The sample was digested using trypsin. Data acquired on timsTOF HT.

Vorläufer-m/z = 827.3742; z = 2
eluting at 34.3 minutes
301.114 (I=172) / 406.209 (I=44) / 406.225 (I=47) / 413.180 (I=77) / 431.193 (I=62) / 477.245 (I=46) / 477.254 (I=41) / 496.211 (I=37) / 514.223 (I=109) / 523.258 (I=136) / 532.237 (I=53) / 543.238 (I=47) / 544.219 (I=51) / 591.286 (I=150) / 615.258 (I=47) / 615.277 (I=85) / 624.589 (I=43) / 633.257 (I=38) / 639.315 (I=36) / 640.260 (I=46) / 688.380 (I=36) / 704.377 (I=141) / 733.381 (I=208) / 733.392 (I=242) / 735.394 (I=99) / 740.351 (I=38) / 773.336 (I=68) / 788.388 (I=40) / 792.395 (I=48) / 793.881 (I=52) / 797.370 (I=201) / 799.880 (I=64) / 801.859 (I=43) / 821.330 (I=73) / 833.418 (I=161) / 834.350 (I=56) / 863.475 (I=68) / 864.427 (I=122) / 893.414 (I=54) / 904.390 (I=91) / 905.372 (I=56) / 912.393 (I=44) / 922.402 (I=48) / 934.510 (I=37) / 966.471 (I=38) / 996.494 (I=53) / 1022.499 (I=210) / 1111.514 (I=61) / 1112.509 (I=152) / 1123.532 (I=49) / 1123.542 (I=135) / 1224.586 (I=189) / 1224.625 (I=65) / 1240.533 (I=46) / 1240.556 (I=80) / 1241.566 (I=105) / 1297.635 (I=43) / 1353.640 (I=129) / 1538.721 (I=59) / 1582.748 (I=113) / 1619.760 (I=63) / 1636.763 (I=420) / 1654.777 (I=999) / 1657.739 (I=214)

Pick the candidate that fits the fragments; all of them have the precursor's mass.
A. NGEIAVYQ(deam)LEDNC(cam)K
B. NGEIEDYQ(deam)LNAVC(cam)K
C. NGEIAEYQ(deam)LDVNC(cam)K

Candidate B: NGEIEDYQ(deam)LNAVC(cam)K.

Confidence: 99%
Fragment matches:
301.114 → b3
406.209 → y3
477.245 → y4
543.238 → b5
591.286 → y5
640.260 → b6-H2O
704.377 → y6
821.330 → b7
833.418 → y7
996.494 → y8
1111.514 → y9
1240.556 → y10
1241.566 → y10 M+1
1353.640 → y11